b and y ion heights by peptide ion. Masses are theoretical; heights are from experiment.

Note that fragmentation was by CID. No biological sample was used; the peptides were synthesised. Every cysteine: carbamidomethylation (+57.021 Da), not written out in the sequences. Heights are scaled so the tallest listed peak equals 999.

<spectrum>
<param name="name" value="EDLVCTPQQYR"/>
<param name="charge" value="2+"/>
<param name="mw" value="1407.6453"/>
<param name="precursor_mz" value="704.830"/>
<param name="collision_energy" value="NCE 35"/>
<mz>245.077 338.182 358.161 457.229 466.241 476.719 526.253 582.795 594.299 617.260 691.352 718.308 792.400 815.360 943.419 952.431 1051.499 1071.478 1164.583 1234.541 1279.610</mz>
<intensity>37 64 157 190 43 50 76 104 18 116 595 63 460 4 21 999 128 45 10 44 1</intensity>
<label>"b_2" "y_2" "b_3" "b_4" "y_3" "y_7(2+)" "y_8(2+)" "y_9(2+)" "y_4" "b_5" "y_5" "b_6" "y_6" "b_7" "b_8" "y_7" "y_8" "b_9" "y_9" "b_10" "y_10"</label>
</spectrum>

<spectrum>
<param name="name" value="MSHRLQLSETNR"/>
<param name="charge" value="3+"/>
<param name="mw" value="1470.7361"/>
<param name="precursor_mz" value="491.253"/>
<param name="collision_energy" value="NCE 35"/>
<mz>175.119 178.573 195.608 219.080 256.624 260.130 289.162 303.646 313.166 356.139 360.188 377.195 390.210 424.217 433.737 477.253 480.759 512.240 519.252 541.774 558.810 592.298 606.284 625.324 627.339 649.320 670.855 719.368 753.382 847.427 866.466 953.499 960.511 1082.541 1183.589</mz>
<intensity>12 1 3 48 16 3 11 23 31 23 28 241 115 34 260 100 39 37 146 42 272 17 348 30 492 21 999 188 48 20 17 3 13 1 1</intensity>
<label>"y_1" "b_3(2+)" "y_3(2+)" "b_2" "b_4(2+)" "y_4(2+)" "y_2" "y_5(2+)" "b_5(2+)" "b_3" "y_6(2+)" "b_6(2+)" "y_3" "y_7(2+)" "b_7(2+)" "b_8(2+)" "y_8(2+)" "b_4" "y_4" "b_9(2+)" "y_9(2+)" "b_10(2+)" "y_5" "b_5" "y_10(2+)" "b_11(2+)" "y_11(2+)" "y_6" "b_6" "y_7" "b_7" "b_8" "y_8" "b_9" "b_10"</label>
</spectrum>

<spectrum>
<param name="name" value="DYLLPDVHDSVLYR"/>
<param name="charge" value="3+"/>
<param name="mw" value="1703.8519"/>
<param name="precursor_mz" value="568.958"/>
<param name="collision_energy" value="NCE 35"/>
<mz>169.595 175.119 226.137 279.098 319.187 338.182 376.701 392.182 445.230 451.266 477.240 494.764 505.266 534.753 550.335 552.278 600.804 627.804 637.367 657.346 684.346 713.888 717.345 752.394 765.877 816.414 889.453 953.473 988.521 1103.548 1155.532 1200.601 1254.600</mz>
<intensity>1 1 1 274 1 4 1 344 7 10 24 51 261 3 8 15 883 8 6 576 4 999 12 6 2 3 4 1 3 1 1 2 1</intensity>
<label>"y_2(2+)" "y_1" "y_3(2+)" "b_2" "y_5(2+)" "y_2" "y_6(2+)" "b_3" "y_7(2+)" "y_3" "b_8(2+)" "y_8(2+)" "b_4" "b_9(2+)" "y_4" "y_9(2+)" "y_10(2+)" "b_11(2+)" "y_5" "y_11(2+)" "b_12(2+)" "y_12(2+)" "b_6" "y_6" "b_13(2+)" "b_7" "y_7" "b_8" "y_8" "y_9" "b_10" "y_10" "b_11"</label>
</spectrum>

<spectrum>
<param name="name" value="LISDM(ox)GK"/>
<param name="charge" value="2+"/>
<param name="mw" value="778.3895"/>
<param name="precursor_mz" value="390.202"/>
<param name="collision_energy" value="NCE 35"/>
<mz>147.113 204.134 227.175 277.118 314.207 333.660 351.170 429.234 466.197 553.229 576.270 633.291 666.313</mz>
<intensity>54 17 318 59 17 78 28 12 27 999 9 47 50</intensity>
<label>"y_1" "y_2" "b_2" "y_5(2+)" "b_3" "y_6(2+)" "y_3" "b_4" "y_4" "y_5" "b_5" "b_6" "y_6"</label>
</spectrum>

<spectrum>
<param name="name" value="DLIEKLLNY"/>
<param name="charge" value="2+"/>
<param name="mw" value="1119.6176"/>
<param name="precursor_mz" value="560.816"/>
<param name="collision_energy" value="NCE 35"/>
<mz>182.081 229.118 296.124 300.174 342.202 390.219 409.208 413.258 446.761 470.279 471.245 503.303 522.292 599.340 650.387 712.424 779.430 825.508 892.514 939.551</mz>
<intensity>122 392 446 8 255 1 85 3 449 49 168 10 76 49 243 132 999 902 703 432</intensity>
<label>"y_1" "b_2" "y_2" "b_5(2+)" "b_3" "y_6(2+)" "y_3" "b_7(2+)" "y_7(2+)" "b_8(2+)" "b_4" "y_8(2+)" "y_4" "b_5" "y_5" "b_6" "y_6" "b_7" "y_7" "b_8"</label>
</spectrum>

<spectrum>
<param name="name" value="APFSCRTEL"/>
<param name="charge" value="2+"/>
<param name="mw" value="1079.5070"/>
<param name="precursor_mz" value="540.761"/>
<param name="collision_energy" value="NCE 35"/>
<mz>169.097 261.145 316.166 360.168 362.192 383.182 403.198 456.716 475.213 505.242 518.293 563.228 678.324 719.329 765.356 820.377 912.424 949.420 1009.477</mz>
<intensity>55 7 75 14 8 12 42 258 890 999 145 7 159 30 352 49 311 43 10</intensity>
<label>"b_2" "y_2" "b_3" "b_6(2+)" "y_3" "y_6(2+)" "b_4" "y_7(2+)" "b_8(2+)" "y_8(2+)" "y_4" "b_5" "y_5" "b_6" "y_6" "b_7" "y_7" "b_8" "y_8"</label>
</spectrum>

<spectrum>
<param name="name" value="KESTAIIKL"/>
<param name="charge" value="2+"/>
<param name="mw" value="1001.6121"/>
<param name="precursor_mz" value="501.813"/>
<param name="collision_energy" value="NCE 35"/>
<mz>258.145 259.134 260.197 279.205 315.676 345.177 372.219 373.245 373.281 436.266 486.365 517.262 557.402 630.346 658.450 743.430 745.482 871.525 874.524</mz>
<intensity>34 5 297 2 3 21 7 157 157 69 75 34 25 311 29 999 247 101 390</intensity>
<label>"b_2" "b_5(2+)" "y_2" "y_5(2+)" "b_6(2+)" "b_3" "b_7(2+)" "y_7(2+)" "y_3" "b_8(2+)" "y_4" "b_5" "y_5" "b_6" "y_6" "b_7" "y_7" "b_8" "y_8"</label>
</spectrum>

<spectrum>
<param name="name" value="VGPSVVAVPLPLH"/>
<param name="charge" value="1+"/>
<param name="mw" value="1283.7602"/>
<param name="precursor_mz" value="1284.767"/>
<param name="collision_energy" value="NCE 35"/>
<mz>366.214 440.250 479.298 539.319 576.350 610.356 675.419 709.424 746.456 806.477 845.524 919.561 944.593 1016.614 1031.625 1128.678 1129.698 1185.699</mz>
<intensity>97 19 15 18 999 143 128 183 118 31 85 314 33 22 24 156 238 30</intensity>
<label>"y_3" "b_5" "y_4" "b_6" "y_5" "b_7" "y_6" "b_8" "y_7" "b_9" "y_8" "b_10" "y_9" "b_11" "y_10" "y_11" "b_12" "y_12"</label>
</spectrum>

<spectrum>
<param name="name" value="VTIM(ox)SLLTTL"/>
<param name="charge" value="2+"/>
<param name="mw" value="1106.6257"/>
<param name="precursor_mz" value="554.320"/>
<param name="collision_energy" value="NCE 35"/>
<mz>201.123 233.150 314.207 334.197 447.281 461.243 548.275 560.365 647.397 661.359 774.443 794.433 875.491 907.517 976.538</mz>
<intensity>4 280 5 553 950 167 7 9 139 999 926 35 246 4 145</intensity>
<label>"b_2" "y_2" "b_3" "y_3" "y_4" "b_4" "b_5" "y_5" "y_6" "b_6" "b_7" "y_7" "b_8" "y_8" "b_9"</label>
</spectrum>

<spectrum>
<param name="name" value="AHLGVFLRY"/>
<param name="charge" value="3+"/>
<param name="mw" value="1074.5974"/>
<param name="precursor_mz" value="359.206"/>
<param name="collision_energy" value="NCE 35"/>
<mz>182.081 190.108 209.103 226.137 239.642 299.671 313.176 322.187 338.182 349.205 369.719 379.209 434.258 447.769 451.266 478.277 598.335 625.346</mz>
<intensity>34 1 5 369 49 999 551 3 128 3 119 46 7 115 677 489 176 102</intensity>
<label>"y_1" "b_4(2+)" "b_2" "y_3(2+)" "b_5(2+)" "y_4(2+)" "b_6(2+)" "b_3" "y_2" "y_5(2+)" "b_7(2+)" "b_4" "y_7(2+)" "b_8(2+)" "y_3" "b_5" "y_4" "b_6"</label>
</spectrum>

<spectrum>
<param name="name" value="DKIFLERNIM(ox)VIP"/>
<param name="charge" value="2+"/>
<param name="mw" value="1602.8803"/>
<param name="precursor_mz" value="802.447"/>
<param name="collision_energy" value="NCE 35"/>
<mz>229.155 244.129 328.223 357.213 373.708 475.258 504.282 565.322 588.343 617.366 624.344 638.840 680.886 688.374 702.385 744.916 744.934 858.487 902.509 987.529 1016.552 1100.613 1129.636 1247.682 1276.672 1360.766 1375.740 1488.824 1488.861</mz>
<intensity>1 1 1 2 1 1 1 1 1 4 1 20 3 182 1 999 999 2 3 2 2 2 9 3 4 1 5 2 2</intensity>
<label>"y_2" "b_2" "y_3" "b_3" "b_6(2+)" "y_4" "b_4" "b_9(2+)" "y_5" "b_5" "y_10(2+)" "b_10(2+)" "y_11(2+)" "b_11(2+)" "y_6" "b_12(2+)" "y_12(2+)" "y_7" "b_7" "y_8" "b_8" "y_9" "b_9" "y_10" "b_10" "y_11" "b_11" "b_12" "y_12"</label>
</spectrum>

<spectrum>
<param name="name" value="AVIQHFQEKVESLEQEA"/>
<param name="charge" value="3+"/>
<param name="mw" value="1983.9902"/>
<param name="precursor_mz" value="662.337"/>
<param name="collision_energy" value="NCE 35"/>
<mz>219.098 284.197 347.156 412.255 412.724 476.199 477.246 516.764 541.293 549.314 590.827 645.315 655.349 676.315 696.383 698.865 755.407 787.378 805.357 819.928 824.441 851.408 883.957 904.426 907.950 948.479 953.484 1032.521 1081.579 1161.563 1180.647 1289.622 1309.690</mz>
<intensity>24 2 38 5 5 52 18 2 44 10 79 14 56 37 7 67 526 7 21 812 19 6 999 7 57 305 34 2 7 1 1 1 1</intensity>
<label>"y_2" "b_3" "y_3" "b_4" "b_7(2+)" "y_4" "b_8(2+)" "y_9(2+)" "b_9(2+)" "b_5" "b_10(2+)" "y_11(2+)" "b_11(2+)" "y_6" "b_6" "b_12(2+)" "b_13(2+)" "y_13(2+)" "y_7" "b_14(2+)" "b_7" "y_14(2+)" "b_15(2+)" "y_8" "y_15(2+)" "b_16(2+)" "b_8" "y_9" "b_9" "y_10" "b_10" "y_11" "b_11"</label>
</spectrum>

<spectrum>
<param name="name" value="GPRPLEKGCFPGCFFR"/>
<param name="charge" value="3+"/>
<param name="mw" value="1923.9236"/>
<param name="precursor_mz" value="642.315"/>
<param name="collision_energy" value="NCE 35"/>
<mz>235.132 261.163 311.183 315.147 322.187 389.732 392.184 408.235 418.243 465.718 469.256 498.258 521.319 545.734 571.792 574.244 620.319 629.286 638.292 648.830 650.362 686.308 702.813 728.845 759.355 778.457 783.361 802.379 807.881 835.478 875.913 885.932 930.429 934.458 995.509 1090.460 1142.578 1147.481 1239.630 1275.576 1296.652 1404.619</mz>
<intensity>5 19 100 18 16 28 120 7 56 53 51 92 109 26 318 15 190 101 2 11 202 135 23 48 67 180 999 39 141 59 82 36 160 5 17 32 38 76 2 3 1 1</intensity>
<label>"y_3(2+)" "b_5(2+)" "b_3" "y_4(2+)" "y_2" "b_7(2+)" "y_6(2+)" "b_4" "b_8(2+)" "y_7(2+)" "y_3" "b_9(2+)" "b_5" "y_8(2+)" "b_10(2+)" "y_9(2+)" "b_11(2+)" "y_4" "y_10(2+)" "b_12(2+)" "b_6" "y_5" "y_11(2+)" "b_13(2+)" "y_12(2+)" "b_7" "y_6" "b_14(2+)" "y_13(2+)" "b_8" "b_15(2+)" "y_14(2+)" "y_7" "y_15(2+)" "b_9" "y_8" "b_10" "y_9" "b_11" "y_10" "b_12" "y_11"</label>
</spectrum>